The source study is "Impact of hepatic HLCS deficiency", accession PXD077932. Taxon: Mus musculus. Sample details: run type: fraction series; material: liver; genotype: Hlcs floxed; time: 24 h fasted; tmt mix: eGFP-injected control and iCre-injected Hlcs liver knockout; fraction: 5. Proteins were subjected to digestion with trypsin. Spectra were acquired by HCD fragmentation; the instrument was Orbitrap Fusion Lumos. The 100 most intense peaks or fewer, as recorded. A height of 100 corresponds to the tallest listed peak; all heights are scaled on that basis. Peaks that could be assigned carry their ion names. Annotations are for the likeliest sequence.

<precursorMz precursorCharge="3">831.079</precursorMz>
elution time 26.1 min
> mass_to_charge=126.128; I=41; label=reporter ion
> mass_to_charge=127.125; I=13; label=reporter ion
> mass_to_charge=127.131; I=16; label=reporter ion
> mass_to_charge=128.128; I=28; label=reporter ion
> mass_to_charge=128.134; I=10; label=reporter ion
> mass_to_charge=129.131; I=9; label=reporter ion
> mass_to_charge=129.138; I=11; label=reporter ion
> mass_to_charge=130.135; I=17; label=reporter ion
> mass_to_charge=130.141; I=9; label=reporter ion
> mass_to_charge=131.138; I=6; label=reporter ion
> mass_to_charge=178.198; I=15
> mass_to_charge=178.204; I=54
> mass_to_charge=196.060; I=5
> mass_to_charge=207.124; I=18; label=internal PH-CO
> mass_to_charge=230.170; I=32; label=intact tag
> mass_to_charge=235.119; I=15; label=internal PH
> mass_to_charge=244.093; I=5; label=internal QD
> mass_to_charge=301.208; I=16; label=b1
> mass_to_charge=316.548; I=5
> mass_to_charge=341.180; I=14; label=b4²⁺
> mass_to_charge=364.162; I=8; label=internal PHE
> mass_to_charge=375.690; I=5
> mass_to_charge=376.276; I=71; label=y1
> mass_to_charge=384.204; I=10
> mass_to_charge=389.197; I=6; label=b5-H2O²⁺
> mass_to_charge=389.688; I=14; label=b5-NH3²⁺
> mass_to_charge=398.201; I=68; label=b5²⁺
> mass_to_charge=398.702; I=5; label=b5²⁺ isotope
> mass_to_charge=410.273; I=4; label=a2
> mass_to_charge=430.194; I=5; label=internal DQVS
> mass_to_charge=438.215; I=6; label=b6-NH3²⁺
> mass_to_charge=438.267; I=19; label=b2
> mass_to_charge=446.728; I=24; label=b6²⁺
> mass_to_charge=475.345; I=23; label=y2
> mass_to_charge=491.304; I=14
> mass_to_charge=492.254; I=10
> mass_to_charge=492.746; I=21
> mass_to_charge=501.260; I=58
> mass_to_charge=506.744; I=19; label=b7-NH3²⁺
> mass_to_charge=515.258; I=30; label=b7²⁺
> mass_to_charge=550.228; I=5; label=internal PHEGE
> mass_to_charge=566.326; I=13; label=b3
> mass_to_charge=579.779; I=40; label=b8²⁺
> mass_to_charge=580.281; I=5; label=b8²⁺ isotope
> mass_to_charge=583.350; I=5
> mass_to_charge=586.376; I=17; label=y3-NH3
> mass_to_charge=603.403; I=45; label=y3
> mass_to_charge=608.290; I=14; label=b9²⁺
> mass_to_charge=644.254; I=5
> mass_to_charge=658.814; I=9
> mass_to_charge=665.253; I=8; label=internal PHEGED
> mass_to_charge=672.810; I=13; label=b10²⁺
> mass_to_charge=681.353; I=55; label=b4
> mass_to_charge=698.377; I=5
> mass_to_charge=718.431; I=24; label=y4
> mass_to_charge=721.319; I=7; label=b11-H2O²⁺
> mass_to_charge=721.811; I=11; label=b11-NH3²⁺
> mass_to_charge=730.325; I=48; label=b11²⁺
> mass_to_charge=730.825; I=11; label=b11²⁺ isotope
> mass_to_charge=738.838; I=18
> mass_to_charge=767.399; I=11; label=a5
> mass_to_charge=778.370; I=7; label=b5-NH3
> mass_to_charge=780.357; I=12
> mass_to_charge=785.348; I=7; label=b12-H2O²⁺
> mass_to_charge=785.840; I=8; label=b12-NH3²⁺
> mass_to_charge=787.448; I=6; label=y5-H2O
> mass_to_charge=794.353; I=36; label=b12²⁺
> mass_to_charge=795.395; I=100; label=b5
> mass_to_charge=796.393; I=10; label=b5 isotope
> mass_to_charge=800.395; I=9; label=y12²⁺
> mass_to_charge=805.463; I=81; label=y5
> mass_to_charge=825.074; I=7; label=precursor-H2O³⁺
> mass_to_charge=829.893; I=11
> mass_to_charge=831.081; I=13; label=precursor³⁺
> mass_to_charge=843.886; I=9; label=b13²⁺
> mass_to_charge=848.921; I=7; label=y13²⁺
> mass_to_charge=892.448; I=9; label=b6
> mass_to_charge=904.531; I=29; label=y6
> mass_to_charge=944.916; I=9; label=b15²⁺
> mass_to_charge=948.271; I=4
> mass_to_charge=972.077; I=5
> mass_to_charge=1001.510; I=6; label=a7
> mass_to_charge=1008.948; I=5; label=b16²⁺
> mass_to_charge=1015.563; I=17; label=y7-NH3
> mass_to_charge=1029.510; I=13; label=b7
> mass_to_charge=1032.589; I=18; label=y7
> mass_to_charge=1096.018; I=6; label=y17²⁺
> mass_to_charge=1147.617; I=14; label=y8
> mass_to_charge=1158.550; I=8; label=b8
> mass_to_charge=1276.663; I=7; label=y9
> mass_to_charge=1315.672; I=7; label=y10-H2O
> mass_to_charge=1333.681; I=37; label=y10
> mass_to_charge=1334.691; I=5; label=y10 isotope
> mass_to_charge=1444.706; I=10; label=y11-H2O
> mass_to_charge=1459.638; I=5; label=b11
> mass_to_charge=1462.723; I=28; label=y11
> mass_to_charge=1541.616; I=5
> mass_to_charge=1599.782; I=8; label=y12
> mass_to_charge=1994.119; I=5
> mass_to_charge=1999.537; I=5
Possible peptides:
#1 [+229.1629]-AHQDNPHEGEDQVSDQVK[+229.1629] (high, 99%)
PTMs: a TMT 6/10/11-plex tag on the N-terminus and a TMT 6/10/11-plex tag on K18
Chemical formula: C98[13C]8H165N29[15N]2O38
Calculated mass: 2490.2141 Da
Intensity explained: 83%
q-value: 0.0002
Species: Mus musculus